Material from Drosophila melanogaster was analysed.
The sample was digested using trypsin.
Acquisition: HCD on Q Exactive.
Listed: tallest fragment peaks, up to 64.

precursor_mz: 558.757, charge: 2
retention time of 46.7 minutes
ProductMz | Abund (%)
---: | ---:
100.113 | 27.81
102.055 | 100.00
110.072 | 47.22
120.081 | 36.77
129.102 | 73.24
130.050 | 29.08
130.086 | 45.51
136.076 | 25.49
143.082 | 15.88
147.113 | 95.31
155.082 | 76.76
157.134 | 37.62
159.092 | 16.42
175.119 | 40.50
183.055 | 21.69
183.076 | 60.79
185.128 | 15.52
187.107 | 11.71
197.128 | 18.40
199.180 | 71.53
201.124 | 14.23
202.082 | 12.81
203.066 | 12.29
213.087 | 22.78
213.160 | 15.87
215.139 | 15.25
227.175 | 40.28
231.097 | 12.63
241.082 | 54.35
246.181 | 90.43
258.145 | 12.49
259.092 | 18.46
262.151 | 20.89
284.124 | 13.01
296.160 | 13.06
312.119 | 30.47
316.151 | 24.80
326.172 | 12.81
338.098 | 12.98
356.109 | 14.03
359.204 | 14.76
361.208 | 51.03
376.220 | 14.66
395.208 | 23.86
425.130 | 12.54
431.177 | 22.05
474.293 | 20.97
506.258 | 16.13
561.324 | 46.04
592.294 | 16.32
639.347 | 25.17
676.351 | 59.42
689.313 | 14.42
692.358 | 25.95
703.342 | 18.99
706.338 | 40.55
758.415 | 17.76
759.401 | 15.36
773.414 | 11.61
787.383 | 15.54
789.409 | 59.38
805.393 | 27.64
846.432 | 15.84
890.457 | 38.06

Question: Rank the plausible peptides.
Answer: [Gln->pyro-Glu]-QAEEDSLDVK
Confidence: very high
Other possibilities: none found

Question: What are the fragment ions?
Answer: 102.055 -> immonium E, 129.102 -> y(1)-H2O, 130.086 -> y(1)-NH3, 147.113 -> y(1), 155.082 -> a(2), 183.076 -> b(2), 246.181 -> y(2), 284.124 -> a(3), 312.119 -> b(3), 316.151 -> int(DSL), 361.208 -> y(3), 431.177 -> int(DSLD), 474.293 -> y(4), 561.324 -> y(5), 676.351 -> y(6), 787.383 -> y(7)-H2O, 805.393 -> y(7)

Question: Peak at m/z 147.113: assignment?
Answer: The peak at m/z 147.113 is y(1): the last residue (K), charge 1+.

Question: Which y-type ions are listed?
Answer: y1, y2, y3, y4, y5, y6 and y7.